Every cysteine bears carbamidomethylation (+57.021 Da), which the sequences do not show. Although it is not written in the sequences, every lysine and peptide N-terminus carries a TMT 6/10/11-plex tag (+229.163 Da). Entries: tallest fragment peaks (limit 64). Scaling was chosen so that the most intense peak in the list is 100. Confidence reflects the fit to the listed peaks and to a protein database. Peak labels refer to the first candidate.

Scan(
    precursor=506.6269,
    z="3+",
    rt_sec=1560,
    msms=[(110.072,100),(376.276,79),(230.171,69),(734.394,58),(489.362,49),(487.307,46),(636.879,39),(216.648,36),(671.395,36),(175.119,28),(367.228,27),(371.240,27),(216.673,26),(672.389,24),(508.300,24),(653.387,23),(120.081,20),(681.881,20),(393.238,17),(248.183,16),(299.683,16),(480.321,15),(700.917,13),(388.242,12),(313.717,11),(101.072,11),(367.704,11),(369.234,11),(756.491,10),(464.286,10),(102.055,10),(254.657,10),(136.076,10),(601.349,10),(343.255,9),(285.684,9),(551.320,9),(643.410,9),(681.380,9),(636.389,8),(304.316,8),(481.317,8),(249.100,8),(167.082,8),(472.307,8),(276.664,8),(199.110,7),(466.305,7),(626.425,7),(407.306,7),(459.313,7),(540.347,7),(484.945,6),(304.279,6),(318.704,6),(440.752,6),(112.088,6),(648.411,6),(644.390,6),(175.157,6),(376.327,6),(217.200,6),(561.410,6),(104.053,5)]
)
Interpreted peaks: y1 175.119; y3 371.240; y4 508.300; y4++ 254.657; y6 734.394; y6++ 367.704; b2 388.242; b3 487.307; b5 671.395; b11++ 672.389; b5-H2O 653.387; a3 459.313; immonium E 102.055; immonium H 110.072; immonium R-NH3 112.088; tag ion 230.171
Best candidate: GTVPSLPEHPVR
Confidence: almost certain, 99%
Alternative assignments: nothing close
Modified residues: only the fixed ones
Formula: C65[13C]4H113N18[15N]O19
Backbone bonds with an ion: 7 of 11
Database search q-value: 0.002
Taxon: Rattus norvegicus
Measured neutral mass: 1516.859 Da

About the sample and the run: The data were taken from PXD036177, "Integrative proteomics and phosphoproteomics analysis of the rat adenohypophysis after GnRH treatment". Derived from Rattus norvegicus. Sample conditions: material: adenohypophysis; multiplexed conditions: negative control and GnRH (gonadorelin) treated. Proteolysis was carried out with trypsin. Spectra were recorded on Q Exactive HF using HCD fragmentation.